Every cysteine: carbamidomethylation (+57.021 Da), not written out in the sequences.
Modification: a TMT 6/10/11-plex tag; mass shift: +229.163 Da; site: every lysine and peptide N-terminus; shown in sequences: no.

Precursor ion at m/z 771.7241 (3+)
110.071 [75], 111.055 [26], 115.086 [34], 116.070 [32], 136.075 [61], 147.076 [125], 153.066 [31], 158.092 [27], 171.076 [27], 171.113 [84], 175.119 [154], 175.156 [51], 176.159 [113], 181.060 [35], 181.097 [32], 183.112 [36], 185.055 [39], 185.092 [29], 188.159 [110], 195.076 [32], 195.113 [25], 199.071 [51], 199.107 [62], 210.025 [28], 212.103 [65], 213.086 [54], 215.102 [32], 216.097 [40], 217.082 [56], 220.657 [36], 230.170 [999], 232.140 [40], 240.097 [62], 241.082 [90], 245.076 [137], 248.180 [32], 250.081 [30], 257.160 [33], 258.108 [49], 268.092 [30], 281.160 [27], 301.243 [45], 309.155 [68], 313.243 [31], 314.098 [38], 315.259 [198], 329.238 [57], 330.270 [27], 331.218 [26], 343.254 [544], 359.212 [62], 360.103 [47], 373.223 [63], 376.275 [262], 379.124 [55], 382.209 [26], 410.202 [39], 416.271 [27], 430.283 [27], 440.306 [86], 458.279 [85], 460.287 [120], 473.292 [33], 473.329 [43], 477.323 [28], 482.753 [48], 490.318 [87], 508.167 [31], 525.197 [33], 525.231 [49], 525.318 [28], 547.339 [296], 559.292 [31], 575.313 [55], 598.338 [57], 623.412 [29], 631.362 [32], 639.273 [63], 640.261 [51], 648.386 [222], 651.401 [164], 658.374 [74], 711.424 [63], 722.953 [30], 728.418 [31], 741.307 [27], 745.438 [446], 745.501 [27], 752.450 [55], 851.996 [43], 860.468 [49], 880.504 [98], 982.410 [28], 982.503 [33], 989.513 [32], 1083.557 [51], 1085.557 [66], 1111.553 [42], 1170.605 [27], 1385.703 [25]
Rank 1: LPPNTNDEVDEDPTGNK
Confidence: 99%
Calculated monoisotopic mass: 2312.1538 Da
Cleavages seen: 11 of 16
Organism: Homo sapiens
Stretches of unproven order: P3-N4, N6-D10
Assigned peaks: 230.170 -> whole tag, 343.254 -> b1, 745.438 -> y5, 547.339 -> y3, 376.275 -> y1, 648.386 -> y4, 315.259 -> a1, 651.401 -> b4, 490.318 -> y2, 440.306 -> b2, 309.155 -> int(PPN), 639.273 -> int(PPNTND), 373.223 -> y5^2+, 752.450 -> b5, 860.468 -> y6, 360.103 -> int(DED), 410.202 -> int(PPNT), 473.292 -> y2-NH3, 989.513 -> y7, 631.362 -> y4-NH3, 728.418 -> y5-NH3

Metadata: Species sampled: Homo sapiens. Sample conditions: strain: KKU-213; material: biliary tract cancer cells; extract: whole proteome. The protein sample was treated with trypsin for digestion. Instrument for these spectra: Q Exactive.